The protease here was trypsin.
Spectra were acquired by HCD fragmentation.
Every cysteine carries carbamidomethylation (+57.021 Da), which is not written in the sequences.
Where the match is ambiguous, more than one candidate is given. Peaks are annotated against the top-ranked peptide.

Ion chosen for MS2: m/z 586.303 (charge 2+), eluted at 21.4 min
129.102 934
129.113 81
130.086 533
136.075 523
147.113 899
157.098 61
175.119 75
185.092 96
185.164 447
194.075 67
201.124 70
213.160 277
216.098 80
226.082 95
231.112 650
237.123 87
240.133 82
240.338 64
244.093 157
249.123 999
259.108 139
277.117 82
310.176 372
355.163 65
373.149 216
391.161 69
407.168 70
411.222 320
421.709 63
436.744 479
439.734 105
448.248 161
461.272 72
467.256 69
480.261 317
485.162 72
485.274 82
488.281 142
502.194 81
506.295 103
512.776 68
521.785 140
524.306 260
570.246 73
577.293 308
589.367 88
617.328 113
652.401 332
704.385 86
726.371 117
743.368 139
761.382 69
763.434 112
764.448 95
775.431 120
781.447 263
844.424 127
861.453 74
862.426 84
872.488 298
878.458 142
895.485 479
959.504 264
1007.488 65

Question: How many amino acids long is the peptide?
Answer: Residue count: 9.

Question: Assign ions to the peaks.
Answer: y1 +K 147.113, y2 +Y 310.176, y3 +T 411.222, y4 +L 524.306, y5 +K 652.401, y6 +E 781.447, y7 +N 895.485, y7++ 448.248, y8++ +F 521.785, b2 +EF 277.117, b3 +N 391.161, b6 +EKL 761.382, b7 +T 862.426, y1-H2O 129.102, y1-NH3 130.086, y4-H2O 506.295, y6-H2O 763.434, y7-NH3 878.458, y7-NH3++ 439.734, y8-H2O++ 512.776, b2-H2O 259.108, b3-H2O 373.149, b4-H2O 502.194, b6-H2O 743.368, b7-H2O 844.424, b8-H2O 1007.488, a2 249.123, precursor-H2O++ 577.293, internal NE-CO 216.098, internal NE-H2O 226.082, internal NE 244.093, internal NEKL 485.274, imm Y 136.075

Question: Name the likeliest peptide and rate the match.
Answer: EFNEKLTYK
Match confidence: 0.99

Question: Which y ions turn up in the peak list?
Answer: y1, y2, y3, y4, y5, y6, y7 and y8.